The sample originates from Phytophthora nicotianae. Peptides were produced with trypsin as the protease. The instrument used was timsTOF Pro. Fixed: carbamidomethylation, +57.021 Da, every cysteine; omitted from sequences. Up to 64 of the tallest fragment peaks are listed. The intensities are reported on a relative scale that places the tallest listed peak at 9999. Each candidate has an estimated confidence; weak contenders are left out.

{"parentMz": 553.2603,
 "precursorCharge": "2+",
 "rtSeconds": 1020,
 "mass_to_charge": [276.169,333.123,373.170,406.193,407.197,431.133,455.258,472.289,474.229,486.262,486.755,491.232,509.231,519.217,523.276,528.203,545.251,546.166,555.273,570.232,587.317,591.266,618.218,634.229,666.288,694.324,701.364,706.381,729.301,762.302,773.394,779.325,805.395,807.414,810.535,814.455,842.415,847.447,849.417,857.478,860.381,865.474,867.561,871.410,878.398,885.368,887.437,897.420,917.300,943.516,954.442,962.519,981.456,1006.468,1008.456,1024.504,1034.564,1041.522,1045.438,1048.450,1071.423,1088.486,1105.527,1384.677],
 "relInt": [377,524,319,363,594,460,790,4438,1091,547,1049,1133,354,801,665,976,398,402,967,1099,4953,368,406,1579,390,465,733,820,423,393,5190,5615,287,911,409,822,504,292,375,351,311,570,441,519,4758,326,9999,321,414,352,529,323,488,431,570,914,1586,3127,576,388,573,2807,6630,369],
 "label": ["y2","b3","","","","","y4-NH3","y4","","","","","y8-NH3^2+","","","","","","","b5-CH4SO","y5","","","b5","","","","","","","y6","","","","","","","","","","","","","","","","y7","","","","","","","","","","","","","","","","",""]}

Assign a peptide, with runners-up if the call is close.
AM(+15.99)NWDPVTR (confidence 99%)

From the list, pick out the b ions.
b3 and b5.

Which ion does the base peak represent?
Ion y7 is the peak at m/z 887.437: the last 7 residues (NWDPVTR), charge 1+.

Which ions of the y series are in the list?
y2, y4, y5, y6 and y7.

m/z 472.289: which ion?
The peak at m/z 472.289 belongs to y4, i.e. the last 4 residues (PVTR), charge 1+.